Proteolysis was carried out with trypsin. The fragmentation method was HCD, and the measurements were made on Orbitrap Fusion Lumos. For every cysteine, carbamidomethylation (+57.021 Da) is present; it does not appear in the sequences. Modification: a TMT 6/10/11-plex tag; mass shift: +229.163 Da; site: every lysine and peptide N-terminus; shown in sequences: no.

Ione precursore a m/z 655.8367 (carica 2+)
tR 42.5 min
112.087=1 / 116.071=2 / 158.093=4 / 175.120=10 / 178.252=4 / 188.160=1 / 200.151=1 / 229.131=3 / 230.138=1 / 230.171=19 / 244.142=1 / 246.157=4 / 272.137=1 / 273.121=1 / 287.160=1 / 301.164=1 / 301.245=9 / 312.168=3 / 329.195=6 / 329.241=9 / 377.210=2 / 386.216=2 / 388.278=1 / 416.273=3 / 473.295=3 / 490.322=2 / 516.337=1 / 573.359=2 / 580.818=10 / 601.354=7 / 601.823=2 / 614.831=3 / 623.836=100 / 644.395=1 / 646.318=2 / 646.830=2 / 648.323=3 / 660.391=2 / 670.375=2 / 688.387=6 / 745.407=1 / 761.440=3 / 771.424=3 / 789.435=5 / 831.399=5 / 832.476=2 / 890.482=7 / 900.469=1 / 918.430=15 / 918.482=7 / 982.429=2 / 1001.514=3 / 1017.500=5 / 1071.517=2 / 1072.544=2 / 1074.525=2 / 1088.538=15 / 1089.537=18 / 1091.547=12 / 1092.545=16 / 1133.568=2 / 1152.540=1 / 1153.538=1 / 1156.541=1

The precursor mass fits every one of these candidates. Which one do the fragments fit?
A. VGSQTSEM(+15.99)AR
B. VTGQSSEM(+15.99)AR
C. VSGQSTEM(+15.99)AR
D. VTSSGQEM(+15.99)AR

C; VSGQSTEM(+15.99)AR. A count of matched b and y ions gives 8 for A, 6 for B, 10 for C and 6 for D.

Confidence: 99%
Ion assignments:
| m/z | ion |
|---|---|
| 175.120 | y1 |
| 246.157 | y2 |
| 982.429 | y9 |
| 329.241 | b1 |
| 416.273 | b2 |
| 473.295 | b3 |
| 601.354 | b4 |
| 688.387 | b5 |
| 789.435 | b6 |
| 918.482 | b7 |
| 158.093 | y1-NH3 |
| 229.131 | y2-NH3 |
| 329.195 | y3-CH4SO |
| 646.318 | y6-CH4SO |
| 831.399 | y8-CH4SO |
| 918.430 | y9-CH4SO |
| 670.375 | b5-H2O |
| 771.424 | b6-H2O |
| 900.469 | b7-H2O |
| 1001.514 | b8-CH4SO |
| 301.245 | a1 |
| 388.278 | a2 |
| 573.359 | a4 |
| 660.391 | a5 |
| 761.440 | a6 |
| 890.482 | a7 |
| 623.836 | prec-CH4SO++ |
| 646.830 | prec-H2O++ |
| 273.121 | SGQ internal |
| 112.087 | immonium R-NH3 |
| 230.171 | tag ion |